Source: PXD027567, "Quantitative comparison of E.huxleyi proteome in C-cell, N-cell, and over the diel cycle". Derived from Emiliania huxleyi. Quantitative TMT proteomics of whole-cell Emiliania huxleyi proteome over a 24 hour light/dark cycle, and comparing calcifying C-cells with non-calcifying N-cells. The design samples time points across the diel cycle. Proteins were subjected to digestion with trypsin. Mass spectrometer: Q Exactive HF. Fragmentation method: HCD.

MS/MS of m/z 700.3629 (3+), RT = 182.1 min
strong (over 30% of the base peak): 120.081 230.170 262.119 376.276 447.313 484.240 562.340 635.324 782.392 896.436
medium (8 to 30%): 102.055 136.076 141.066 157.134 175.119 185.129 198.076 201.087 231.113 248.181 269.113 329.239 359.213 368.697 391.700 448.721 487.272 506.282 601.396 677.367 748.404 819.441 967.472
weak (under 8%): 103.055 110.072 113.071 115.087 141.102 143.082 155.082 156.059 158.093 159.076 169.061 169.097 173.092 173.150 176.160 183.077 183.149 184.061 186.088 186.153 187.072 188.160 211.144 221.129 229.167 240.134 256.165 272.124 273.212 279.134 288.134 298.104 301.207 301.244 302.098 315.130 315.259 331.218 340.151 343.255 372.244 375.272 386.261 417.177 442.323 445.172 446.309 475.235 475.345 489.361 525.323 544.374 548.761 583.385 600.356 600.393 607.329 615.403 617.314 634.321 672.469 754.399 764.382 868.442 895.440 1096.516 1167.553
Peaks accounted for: imm(E) (102.055) | internal-AA-CO (115.087) | imm(F) (120.081) | internal-AA (143.082) | internal-AL-CO (157.134) | internal-NA-CO (158.093) | internal-AD-CO (159.076) | internal-AE-CO (173.092) | internal-AE-H2O (183.077) | internal-AL (185.129) | internal-NA (186.088) | internal-AD (187.072) | internal-AE (201.087) | tag ion (230.170) | internal-ALA (256.165) | internal-FN (262.119) | internal-AEA (272.124) | internal-ADD (302.098) | internal-NAE (315.130) | a1+ (331.218) | b1+ (359.213) | y1+ (376.276) | y2+ (447.313) | b2+ (506.282) | y3+ (562.340) | a3+ (607.329) | b3-H2O+ (617.314) | b3+ (635.324) | y4+ (677.367) | y5+ (748.404) | a4+ (754.399) | b4-H2O+ (764.382) | b4+ (782.392) | y6+ (819.441) | a5+ (868.442) | b5+ (896.436) | b6+ (967.472) | b7+ (1096.516) | b8+ (1167.553)
Peptide call: (tmt)-EFEFNAEALAADDAK(tmt) (0.99)
Modifications: a TMT 6/10/11-plex tag on the N-terminus and a TMT 6/10/11-plex tag on K15 | Molecular formula: C88[13C]8H145N19[15N]2O31 | Monoisotopic mass: 2098.0624 Da | Intensity explained: 68% | Bond coverage: 14 of 14 | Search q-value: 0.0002 | Source protein: V-type proton ATPase subunit C (EHUX00137_LOCUS13884, A0A6U8TSC9) | Species: Emiliania huxleyi